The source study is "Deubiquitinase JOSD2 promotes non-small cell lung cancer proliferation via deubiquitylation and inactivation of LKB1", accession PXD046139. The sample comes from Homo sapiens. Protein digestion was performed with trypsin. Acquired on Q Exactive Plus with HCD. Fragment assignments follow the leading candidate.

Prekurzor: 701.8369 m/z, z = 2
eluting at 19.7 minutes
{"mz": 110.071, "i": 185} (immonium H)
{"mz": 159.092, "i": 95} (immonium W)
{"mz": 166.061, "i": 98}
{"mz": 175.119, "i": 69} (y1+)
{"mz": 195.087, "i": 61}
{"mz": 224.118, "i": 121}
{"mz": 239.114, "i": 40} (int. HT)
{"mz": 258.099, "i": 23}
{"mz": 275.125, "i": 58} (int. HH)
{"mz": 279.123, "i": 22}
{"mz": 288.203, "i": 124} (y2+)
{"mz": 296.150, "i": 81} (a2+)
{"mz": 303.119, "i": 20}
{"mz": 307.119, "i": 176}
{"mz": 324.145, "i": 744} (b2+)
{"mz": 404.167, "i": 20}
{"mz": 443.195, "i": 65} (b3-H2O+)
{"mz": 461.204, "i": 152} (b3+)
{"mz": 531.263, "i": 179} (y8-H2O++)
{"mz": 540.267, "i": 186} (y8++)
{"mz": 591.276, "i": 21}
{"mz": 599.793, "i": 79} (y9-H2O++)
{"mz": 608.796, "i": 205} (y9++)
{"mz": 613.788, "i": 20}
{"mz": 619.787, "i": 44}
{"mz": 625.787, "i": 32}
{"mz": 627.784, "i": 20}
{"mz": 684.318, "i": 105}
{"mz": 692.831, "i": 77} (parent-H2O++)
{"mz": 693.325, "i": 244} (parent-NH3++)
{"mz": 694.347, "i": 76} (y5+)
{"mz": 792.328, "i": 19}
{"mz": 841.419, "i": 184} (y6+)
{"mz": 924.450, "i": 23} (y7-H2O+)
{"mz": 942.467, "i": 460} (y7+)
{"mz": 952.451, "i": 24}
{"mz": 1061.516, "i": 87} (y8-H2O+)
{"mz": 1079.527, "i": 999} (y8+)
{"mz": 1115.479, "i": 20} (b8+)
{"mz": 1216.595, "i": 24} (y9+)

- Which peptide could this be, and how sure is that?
  WHHTFYNELR (0.99)

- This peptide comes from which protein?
  Actin, cytoplasmic 2 (ACTG1, P63261), residues 86 to 95 (other genes whose proteins hold it: 8).